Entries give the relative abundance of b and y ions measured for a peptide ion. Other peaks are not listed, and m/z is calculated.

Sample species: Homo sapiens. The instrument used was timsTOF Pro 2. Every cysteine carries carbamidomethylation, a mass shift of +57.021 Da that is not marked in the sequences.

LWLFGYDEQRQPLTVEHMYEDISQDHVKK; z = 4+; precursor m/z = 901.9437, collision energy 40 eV
300.171 69 b2
413.255 28 b3
511.335 56 y4
560.323 26 b4
617.345 25 b5
718.852 35 b11^2+
780.408 34 b6
815.388 44 y13^2+
841.453 43 y7
874.444 84 b14^2+
895.435 26 b7
954.537 56 y8
979.967 49 y16^2+
1024.477 42 b8
1069.564 28 y9
1085.036 100 y18^2+
1204.081 40 b19^2+
1326.115 44 b21^2+

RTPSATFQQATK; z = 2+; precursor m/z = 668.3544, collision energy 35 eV
248.160 78 y2
442.241 10 b4
575.315 63 y5
614.326 72 b6
722.383 60 y6
761.394 32 b7
889.453 100 b8
1017.511 67 b9
1078.553 25 y10
1088.548 61 b10
1189.596 59 b11

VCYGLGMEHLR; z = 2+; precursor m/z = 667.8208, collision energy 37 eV
260.106 79 b2
554.305 90 y4
685.345 35 y5
742.366 61 y6
855.451 100 y7
912.472 53 y8
1075.535 97 y9
1235.566 46 y10

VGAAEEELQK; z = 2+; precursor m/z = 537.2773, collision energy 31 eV
228.134 36 b3
299.171 21 b4
388.255 31 y3
428.214 21 b5
517.298 10 y4
557.257 16 b6
646.341 42 y5
686.299 22 b7
775.383 40 y6
799.383 9 b8
846.420 100 y7
917.457 45 y8
974.479 69 y9

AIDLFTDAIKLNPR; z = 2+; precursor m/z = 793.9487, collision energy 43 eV
300.155 59 b3
386.215 33 y3
413.239 26 b4
499.299 69 y4
560.308 42 b5
627.394 68 y5
661.356 24 b6
740.478 58 y6
776.383 25 b7
811.515 31 y7
847.420 32 b8
926.542 63 y8
960.504 9 b9
1027.589 46 y9
1174.658 100 y10
1201.683 20 b11
1287.742 15 y11
1315.726 11 b12
1402.769 14 y12

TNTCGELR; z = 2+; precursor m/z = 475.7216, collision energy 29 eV
317.146 42 b3
474.267 100 y4
634.298 43 y5
735.345 57 y6
849.388 39 y7

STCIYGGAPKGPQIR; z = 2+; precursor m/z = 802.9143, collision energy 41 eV
349.118 100 b3
462.202 53 b4
513.314 35 y4
570.336 48 y5
625.265 48 b5
795.484 56 y7
810.345 23 b8
866.521 18 y8
923.542 23 y9
980.564 53 y10
1092.514 39 b11
1143.627 31 y11
1256.711 6 y12
1416.742 27 y13

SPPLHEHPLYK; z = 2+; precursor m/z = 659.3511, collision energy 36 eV
282.145 35 b3
310.176 56 y2
395.229 10 b4
423.260 19 y3
520.313 52 y4
532.288 33 b5
657.372 7 y5
661.330 30 b6
786.414 20 y6
798.389 24 b7
923.473 22 y7
1008.526 17 b9
1036.557 18 y8
1133.610 100 y9
1171.589 20 b10

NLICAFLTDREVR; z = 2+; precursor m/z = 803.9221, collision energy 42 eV
274.187 32 y2
341.218 100 b3
501.249 48 b4
559.331 85 y4
674.358 42 y5
719.354 58 b6
832.439 22 b7
1035.558 38 y8
1048.513 34 b9
1333.657 46 b11
1432.725 35 b12

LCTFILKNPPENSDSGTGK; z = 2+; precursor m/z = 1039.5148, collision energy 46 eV
449.235 48 y5
635.322 93 b5
748.406 84 b6
765.337 100 y8
876.501 52 b7
990.544 41 b8
991.433 16 y10
1088.485 83 y11
1202.528 88 y12
1330.623 38 y13
1629.794 66 b14